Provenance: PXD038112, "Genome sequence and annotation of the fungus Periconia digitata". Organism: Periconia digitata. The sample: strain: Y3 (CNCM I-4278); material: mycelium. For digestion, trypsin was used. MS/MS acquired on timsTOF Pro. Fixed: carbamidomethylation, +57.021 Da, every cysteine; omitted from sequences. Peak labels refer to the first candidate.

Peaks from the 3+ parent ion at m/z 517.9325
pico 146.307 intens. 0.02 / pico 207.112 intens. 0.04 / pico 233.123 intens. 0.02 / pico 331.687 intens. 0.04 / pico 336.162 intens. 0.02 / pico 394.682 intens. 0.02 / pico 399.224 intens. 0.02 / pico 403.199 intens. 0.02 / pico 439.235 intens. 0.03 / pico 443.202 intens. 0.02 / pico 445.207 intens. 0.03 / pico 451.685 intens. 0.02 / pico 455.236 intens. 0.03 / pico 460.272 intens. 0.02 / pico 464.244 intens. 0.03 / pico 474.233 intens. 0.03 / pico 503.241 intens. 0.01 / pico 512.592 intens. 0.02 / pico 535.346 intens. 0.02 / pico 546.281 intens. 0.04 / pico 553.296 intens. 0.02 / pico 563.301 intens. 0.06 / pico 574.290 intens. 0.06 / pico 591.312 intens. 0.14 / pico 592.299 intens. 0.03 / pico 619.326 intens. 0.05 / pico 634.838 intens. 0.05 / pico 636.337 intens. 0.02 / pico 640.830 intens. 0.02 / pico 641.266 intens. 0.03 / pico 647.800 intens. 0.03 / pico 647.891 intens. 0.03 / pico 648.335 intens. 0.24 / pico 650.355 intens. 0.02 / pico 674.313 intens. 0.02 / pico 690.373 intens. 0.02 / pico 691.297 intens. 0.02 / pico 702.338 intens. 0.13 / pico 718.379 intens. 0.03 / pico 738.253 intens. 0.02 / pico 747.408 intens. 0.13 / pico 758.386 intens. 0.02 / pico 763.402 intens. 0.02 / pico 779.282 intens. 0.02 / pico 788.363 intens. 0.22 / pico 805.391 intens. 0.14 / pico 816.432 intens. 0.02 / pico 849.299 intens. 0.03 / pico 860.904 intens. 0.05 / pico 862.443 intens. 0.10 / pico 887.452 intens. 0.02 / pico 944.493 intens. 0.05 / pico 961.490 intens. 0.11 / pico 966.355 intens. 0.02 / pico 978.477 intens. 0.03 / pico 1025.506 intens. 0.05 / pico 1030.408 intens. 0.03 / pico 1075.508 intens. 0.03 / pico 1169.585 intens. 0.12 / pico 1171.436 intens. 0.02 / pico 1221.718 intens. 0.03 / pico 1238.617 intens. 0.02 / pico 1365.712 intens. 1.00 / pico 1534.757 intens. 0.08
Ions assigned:
403.199,b7^2+
445.207,internal MALE
460.272,y4
574.290,y5-NH3
591.312,b5
634.838,y12^2+
648.335,y6
690.373,b6
747.408,y7
805.391,b7
862.443,y8
944.493,y9-NH3
961.490,b9
1169.585,y11
1365.712,y13
Ranking: {"WPVHAVDVGMALEK": "99%"}
PTMs: none
Molecular formula: C71H110N18O19S
Calculated mass: 1550.7915 Da
Error: -10.2 ppm
Bond coverage: 9 of 13
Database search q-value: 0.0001
Protein match: NAD-dependent epimerase/dehydratase domain-containing protein (PDIGIT_LOCUS12182, A0A9W4URJ1)
Protein's organism: Periconia digitata
Specificity: one end was not made by the enzyme
Residues the ladder does not order: H4-A5, A11-K14